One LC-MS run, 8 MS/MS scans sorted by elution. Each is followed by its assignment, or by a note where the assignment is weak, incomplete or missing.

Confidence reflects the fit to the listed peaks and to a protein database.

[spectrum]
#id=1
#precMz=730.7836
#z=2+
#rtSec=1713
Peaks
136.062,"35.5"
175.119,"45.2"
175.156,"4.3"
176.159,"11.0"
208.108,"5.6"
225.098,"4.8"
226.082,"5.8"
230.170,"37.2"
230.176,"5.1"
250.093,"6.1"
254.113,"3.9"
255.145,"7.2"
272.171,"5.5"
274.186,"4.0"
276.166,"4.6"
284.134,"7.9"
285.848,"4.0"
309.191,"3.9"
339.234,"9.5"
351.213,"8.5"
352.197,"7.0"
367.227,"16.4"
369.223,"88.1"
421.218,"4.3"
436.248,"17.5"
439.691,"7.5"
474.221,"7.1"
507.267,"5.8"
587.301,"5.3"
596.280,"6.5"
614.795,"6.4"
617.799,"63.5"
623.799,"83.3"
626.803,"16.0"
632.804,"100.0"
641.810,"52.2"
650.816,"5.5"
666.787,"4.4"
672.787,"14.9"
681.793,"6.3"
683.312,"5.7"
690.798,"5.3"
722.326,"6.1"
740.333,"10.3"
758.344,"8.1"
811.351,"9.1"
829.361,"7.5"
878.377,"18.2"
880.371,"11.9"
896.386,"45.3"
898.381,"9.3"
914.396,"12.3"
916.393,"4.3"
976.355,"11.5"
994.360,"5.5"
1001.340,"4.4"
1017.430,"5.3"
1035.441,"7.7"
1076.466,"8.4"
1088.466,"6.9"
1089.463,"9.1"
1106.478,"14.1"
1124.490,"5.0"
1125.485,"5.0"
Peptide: (+229.16)-HS(+79.97)C(+57.02)SGSS(+79.97)PPR
P(correct): 0.85
Other contenders: (+229.16)-HS(+79.97)C(+57.02)SGS(+79.97)SPPR (prob. 0.05)
Calculated mass: 1459.5519 Da | Cleavages seen: 4 of 9
Peak identities (top candidate):
y1: 175.119
tag ion: 230.170
y2-NH3: 255.145
y2: 272.171
a1: 339.234
y3-H2O: 351.213
y3-NH3: 352.197
b1: 367.227
y3: 369.223
b2-H3PO4: 436.248
b3-H3PO4: 596.280
prec-H3PO4 2+: 681.793
b4-H3PO4: 683.312
b5-H3PO4: 740.333
y8-H3PO4: 829.361
b7-H3PO4: 994.360

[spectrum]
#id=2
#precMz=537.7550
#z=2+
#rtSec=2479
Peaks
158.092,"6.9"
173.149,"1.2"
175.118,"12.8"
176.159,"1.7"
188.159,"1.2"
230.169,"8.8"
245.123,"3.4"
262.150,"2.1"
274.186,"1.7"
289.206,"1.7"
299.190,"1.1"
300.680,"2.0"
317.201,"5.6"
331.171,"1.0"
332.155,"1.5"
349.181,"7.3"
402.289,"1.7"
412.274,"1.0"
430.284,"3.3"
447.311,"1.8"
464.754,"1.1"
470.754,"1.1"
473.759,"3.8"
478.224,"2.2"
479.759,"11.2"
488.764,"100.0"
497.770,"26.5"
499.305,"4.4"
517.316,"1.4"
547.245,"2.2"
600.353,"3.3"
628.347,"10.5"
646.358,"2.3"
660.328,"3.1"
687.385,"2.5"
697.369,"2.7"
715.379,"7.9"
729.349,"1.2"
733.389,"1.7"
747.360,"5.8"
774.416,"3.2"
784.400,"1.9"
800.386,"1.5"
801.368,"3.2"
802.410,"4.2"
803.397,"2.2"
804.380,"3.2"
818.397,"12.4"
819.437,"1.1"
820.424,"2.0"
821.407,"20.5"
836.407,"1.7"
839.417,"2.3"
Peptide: (+229.16)-SIS(+79.97)ESSR
P(correct): 0.80
Other contenders: (+229.16)-SISES(+79.97)SR (prob. 0.15)
Peak identities (top candidate):
y1-NH3: 158.092
y1: 175.118
tag ion: 230.169
y2-NH3: 245.123
y2: 262.150
a1: 289.206
b1: 317.201
y3-H2O: 331.171
y3-NH3: 332.155
y3: 349.181
a2: 402.289
b2-H2O: 412.274
b2: 430.284
y4: 478.224
prec-H3PO4 2+: 488.764
b3-H3PO4: 499.305
y5-H3PO4: 547.245
b4-H3PO4: 628.347
y6-H3PO4: 660.328
b5-H3PO4: 715.379
b6-H3PO4: 802.410

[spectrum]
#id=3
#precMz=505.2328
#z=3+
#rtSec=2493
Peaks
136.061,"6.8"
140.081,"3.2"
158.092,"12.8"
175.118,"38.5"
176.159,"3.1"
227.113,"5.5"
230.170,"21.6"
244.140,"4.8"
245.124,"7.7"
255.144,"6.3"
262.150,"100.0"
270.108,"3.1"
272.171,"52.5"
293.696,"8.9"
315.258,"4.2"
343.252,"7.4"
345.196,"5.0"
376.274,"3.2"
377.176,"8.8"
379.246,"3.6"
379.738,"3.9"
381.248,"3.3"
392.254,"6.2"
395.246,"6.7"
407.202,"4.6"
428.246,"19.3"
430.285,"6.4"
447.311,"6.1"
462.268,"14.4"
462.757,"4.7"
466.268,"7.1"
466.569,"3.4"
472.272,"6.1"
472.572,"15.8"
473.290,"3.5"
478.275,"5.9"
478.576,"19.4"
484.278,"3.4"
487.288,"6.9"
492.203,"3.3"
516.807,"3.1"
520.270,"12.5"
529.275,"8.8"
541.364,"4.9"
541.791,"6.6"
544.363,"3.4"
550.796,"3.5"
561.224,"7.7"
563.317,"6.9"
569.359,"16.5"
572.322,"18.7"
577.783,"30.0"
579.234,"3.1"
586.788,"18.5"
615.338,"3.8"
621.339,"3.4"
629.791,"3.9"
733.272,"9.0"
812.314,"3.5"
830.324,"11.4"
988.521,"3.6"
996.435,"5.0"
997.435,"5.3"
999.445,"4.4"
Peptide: (+229.16)-ISRPGDS(+79.97)DDSR
P(correct): 0.99
Calculated mass: 1512.6773 Da | Cleavages seen: 8 of 10
Peak identities:
y1-NH3: 158.092
y1: 175.118
tag ion: 230.170
y2-H2O: 244.140
y2-NH3: 245.124
y2: 262.150
int. PGD: 270.108
b3 2+: 293.696
a1: 315.258
b1: 343.252
y3: 377.176
b6 2+: 428.246
b2: 430.285
b7-H3PO4 2+: 462.757
prec-H3PO4 3+: 472.572
y4: 492.203
b8-H3PO4 2+: 520.270
y5-H3PO4: 561.224
b3-NH3: 569.359
b9-H3PO4 2+: 577.783
y7-H3PO4: 733.272
y8-H3PO4: 830.324

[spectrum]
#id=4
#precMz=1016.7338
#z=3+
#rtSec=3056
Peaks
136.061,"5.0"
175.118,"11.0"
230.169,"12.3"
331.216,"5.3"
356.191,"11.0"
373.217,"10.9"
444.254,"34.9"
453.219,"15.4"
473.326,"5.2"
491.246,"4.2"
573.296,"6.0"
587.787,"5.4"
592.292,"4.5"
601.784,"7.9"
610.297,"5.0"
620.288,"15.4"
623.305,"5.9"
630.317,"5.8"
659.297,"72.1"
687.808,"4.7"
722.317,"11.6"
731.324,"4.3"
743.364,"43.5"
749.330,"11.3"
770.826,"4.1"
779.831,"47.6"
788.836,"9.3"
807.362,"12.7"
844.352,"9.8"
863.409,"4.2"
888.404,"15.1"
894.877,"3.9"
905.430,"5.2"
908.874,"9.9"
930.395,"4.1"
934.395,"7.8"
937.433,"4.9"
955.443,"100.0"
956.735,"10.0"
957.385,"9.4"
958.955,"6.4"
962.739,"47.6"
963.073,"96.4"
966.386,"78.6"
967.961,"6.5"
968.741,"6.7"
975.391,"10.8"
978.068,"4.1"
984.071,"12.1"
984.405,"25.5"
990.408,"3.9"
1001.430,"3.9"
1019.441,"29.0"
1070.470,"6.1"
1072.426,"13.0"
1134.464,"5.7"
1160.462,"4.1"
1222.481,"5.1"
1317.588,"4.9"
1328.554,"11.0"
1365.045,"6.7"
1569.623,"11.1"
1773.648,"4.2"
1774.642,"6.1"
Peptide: (+229.16)-TC(+57.02)EERPAEDGS(+79.97)DEEDPDSM(+15.99)EAPTR
P(correct): 0.99
Calculated mass: 3047.1848 Da | Cleavages seen: 15 of 23
Peak identities:
y1: 175.118
tag ion: 230.169
b1: 331.216
y3-NH3: 356.191
y3: 373.217
y4: 444.254
b5 2+: 453.219
b2: 491.246
y5: 573.296
a3: 592.292
b8 2+: 601.784
b3: 620.288
b9 2+: 659.297
b10 2+: 687.808
b11-H3PO4 2+: 722.317
b4-H2O: 731.324
y7-CH4SO: 743.364
b4: 749.330
b12-H3PO4 2+: 779.831
y7: 807.362
b13-H3PO4 2+: 844.352
b5-NH3: 888.404
b5: 905.430
b14-H3PO4 2+: 908.874
y9-CH4SO: 955.443
b15-H3PO4 2+: 966.386
prec-H3PO4 3+: 984.071
prec-H3PO4 3+ iso1: 984.405
y9-H2O: 1001.430
y9: 1019.441
y10-CH4SO: 1070.470
b17-H3PO4 2+: 1072.426
y10: 1134.464
b9: 1317.588
y12-CH4SO: 1328.554

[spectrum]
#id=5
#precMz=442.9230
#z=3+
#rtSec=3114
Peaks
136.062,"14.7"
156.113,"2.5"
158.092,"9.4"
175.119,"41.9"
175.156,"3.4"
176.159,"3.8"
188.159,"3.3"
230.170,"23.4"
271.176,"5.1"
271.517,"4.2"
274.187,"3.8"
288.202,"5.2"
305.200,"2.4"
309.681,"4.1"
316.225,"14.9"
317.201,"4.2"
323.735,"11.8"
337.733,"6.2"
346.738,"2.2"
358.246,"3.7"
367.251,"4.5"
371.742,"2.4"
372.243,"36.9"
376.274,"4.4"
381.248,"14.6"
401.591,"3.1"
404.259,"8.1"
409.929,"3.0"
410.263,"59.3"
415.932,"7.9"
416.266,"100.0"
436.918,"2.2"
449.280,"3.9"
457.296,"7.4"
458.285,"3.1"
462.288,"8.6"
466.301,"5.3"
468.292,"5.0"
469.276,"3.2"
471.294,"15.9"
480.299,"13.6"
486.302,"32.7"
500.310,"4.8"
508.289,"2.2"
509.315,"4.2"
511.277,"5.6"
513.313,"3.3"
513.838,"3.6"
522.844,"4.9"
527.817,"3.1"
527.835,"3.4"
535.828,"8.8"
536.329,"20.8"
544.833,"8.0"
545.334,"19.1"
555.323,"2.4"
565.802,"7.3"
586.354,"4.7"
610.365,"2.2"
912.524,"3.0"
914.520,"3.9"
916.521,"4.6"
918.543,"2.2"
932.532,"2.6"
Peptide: (+229.16)-SK(+229.16)S(+79.97)PTLR
P(correct): 0.99
Calculated mass: 1325.7474 Da | Cleavages seen: 5 of 6 | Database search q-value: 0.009
Peak identities:
y1-NH3: 158.092
y1: 175.119
tag ion: 230.170
y2-NH3: 271.176
y2: 288.202
b1: 317.201
b2 2+: 337.733
b3-H3PO4 2+: 372.243
prec-H3PO4 3+: 410.263
prec-H2O 3+: 436.918
y4-H2O: 468.292
y4-NH3: 469.276
b5-H3PO4 2+: 471.294
y4: 486.302
b5-H2O 2+: 511.277
b6-H3PO4 2+: 527.835
y5-H3PO4: 555.323

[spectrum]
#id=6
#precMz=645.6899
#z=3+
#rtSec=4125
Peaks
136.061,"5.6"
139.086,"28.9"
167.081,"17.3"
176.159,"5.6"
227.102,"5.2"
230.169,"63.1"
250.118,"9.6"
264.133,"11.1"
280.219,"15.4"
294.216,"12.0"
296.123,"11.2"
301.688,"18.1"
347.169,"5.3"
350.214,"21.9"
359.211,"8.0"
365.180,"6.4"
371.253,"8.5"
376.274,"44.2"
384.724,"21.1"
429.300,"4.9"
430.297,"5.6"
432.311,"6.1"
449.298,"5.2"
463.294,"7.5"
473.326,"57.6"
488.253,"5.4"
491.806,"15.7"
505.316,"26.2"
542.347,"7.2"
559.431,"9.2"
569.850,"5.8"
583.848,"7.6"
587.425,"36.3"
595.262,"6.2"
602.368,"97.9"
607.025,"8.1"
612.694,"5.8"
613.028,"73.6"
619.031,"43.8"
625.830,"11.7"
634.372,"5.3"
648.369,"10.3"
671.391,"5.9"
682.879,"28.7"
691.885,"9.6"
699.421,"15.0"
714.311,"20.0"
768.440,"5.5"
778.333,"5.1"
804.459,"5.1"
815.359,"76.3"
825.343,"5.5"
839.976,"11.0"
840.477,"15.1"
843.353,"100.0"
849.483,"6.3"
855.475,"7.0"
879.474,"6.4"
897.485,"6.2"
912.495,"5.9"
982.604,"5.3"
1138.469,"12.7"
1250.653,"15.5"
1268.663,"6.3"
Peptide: (+229.16)-K(+229.16)PGPSGPSES(+79.97)PK(+229.16)
P(correct): 0.98
Calculated mass: 1934.0483 Da | Cleavages seen: 8 of 11 | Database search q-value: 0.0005
Peak identities:
tag ion: 230.169
b1 2+: 294.216
b3 2+: 371.253
y1: 376.274
b5 2+: 463.294
y2: 473.326
b6 2+: 491.806
y3-H3PO4: 542.347
a1: 559.431
b8 2+: 583.848
b1: 587.425
prec-H3PO4 3+: 613.028
y11-H3PO4 2+: 625.830
b9 2+: 648.369
y4-H3PO4: 671.391
b10-H3PO4 2+: 682.879
y6-H3PO4: 855.475
y7-H3PO4: 912.495
b6: 982.604
y11-H3PO4: 1250.653

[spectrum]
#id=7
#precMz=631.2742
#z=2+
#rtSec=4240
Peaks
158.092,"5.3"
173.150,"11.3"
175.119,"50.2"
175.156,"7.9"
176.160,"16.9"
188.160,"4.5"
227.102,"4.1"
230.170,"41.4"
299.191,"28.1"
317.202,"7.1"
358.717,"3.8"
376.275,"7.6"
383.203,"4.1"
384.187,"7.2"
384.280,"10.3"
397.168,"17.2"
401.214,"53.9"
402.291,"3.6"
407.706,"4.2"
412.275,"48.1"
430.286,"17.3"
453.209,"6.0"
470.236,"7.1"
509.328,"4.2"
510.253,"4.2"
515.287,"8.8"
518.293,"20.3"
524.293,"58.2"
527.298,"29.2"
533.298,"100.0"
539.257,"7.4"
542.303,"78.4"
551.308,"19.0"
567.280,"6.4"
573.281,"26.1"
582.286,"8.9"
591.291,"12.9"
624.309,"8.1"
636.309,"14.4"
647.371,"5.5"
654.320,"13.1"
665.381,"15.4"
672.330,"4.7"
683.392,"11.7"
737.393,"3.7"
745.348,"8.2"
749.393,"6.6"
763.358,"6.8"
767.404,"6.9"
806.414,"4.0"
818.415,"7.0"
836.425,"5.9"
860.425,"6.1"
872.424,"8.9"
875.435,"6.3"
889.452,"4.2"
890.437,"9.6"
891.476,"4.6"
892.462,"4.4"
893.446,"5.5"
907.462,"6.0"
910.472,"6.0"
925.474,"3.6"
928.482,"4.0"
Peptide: (+229.16)-S(+79.97)LPSS(+79.97)PER
P(correct): 0.98
Calculated mass: 1260.5355 Da | Cleavages seen: 4 of 7
Peak identities:
y1-NH3: 158.092
y1: 175.119
tag ion: 230.170
y3-H2O: 383.203
y3-NH3: 384.187
b1: 397.168
y3: 401.214
b2-H3PO4: 412.275
y4-H3PO4: 470.236
b3-H3PO4: 509.328
b2: 510.253
prec-H3PO4 2+: 582.286
y6-H3PO4: 654.320
b5-H3PO4: 763.358
y7-H3PO4: 767.404
b6-H3PO4: 860.425

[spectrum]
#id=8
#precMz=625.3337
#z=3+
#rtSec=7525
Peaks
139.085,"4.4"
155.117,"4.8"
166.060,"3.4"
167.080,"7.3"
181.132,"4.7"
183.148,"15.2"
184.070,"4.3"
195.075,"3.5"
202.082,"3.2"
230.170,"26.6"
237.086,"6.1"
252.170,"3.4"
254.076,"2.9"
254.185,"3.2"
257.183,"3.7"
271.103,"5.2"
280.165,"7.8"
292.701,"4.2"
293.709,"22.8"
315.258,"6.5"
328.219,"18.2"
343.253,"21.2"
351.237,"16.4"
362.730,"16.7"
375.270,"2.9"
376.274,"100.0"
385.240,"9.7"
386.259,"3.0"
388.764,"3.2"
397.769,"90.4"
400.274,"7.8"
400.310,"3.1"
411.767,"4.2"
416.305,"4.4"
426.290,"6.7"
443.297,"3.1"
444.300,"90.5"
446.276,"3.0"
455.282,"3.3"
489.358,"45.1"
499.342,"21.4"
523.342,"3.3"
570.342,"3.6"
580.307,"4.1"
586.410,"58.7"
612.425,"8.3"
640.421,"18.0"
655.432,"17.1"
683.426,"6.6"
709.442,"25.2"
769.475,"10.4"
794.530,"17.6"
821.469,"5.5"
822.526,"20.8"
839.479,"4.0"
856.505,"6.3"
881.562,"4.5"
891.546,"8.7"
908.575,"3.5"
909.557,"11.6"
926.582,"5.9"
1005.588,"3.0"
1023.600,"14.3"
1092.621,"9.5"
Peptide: (+229.16)-LTPVS(+79.97)LSNS(+79.97)PIK(+229.16)
P(correct): 0.99
Calculated mass: 1872.9769 Da | Cleavages seen: 6 of 11
Peak identities:
int. SN-H2O: 184.070
int. SN: 202.082
tag ion: 230.170
y3 2+: 293.709
a1: 315.258
y4-H3PO4 2+: 328.219
b1: 343.253
y1: 376.274
y5-H3PO4 2+: 385.240
a2: 416.305
b2-H2O: 426.290
b2: 444.300
y2: 489.358
b3-H2O: 523.342
y3: 586.410
a4: 612.425
b4: 640.421
y4-H3PO4: 655.432
b5-H3PO4: 709.442
y5-H3PO4: 769.475
b6-H3PO4: 822.526
y6-H3PO4: 856.505
b7-H3PO4: 909.557
b8-H3PO4: 1023.600

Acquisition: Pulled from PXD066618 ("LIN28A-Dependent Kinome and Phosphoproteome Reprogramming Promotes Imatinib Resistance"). Sample species: Homo sapiens. Sample conditions: material: cells; medium: IMDM with GlutaMAX and 10% fetal bovine serum; extract: pSer/pThr phosphopeptides (Ti4+-IMAC). The proteins had been digested by trypsin. The spectra come from Q Exactive Plus, and fragmentation was by HCD.